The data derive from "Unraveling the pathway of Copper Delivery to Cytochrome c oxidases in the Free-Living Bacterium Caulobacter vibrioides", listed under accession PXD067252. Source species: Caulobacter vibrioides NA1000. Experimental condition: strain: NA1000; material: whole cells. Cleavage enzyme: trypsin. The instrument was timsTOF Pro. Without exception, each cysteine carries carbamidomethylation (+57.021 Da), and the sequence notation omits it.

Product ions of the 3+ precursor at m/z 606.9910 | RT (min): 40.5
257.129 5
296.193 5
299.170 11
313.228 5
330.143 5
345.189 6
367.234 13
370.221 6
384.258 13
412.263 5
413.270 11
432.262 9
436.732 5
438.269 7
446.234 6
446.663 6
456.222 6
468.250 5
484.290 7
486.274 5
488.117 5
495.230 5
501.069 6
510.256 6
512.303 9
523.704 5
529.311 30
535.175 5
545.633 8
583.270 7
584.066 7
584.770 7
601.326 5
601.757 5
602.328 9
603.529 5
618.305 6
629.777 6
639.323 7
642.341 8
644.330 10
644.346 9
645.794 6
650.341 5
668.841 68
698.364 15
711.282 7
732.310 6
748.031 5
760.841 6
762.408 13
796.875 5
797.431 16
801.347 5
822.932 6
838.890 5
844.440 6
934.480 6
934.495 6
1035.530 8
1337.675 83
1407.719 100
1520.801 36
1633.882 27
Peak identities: b3 at 299.170, a4 at 384.258, b4 at 412.263, prec-17^3 at 601.326, int PGFTHV at 639.323, y12^2 at 668.841, y6 at 698.364, y7 at 797.431, b16^2 at 822.932, y8 at 934.495, y9 at 1035.530, y13 at 1407.719, y14 at 1520.801, y15 at 1633.882
Top candidate: ANLLAPGFTHVGYGVFR - 99%
Mods: none; Elemental formula: C86H127N23O21; Calculated monoisotopic mass: 1817.9577 Da; Error: -3.6 ppm; Intensity explained: 43%; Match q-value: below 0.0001; From protein: SCP domain protein (CCNA_02202, A0A0H3C8G7); Location: 151-167; Organism: Caulobacter vibrioides; Precursor neutral mass: 1817.951 Da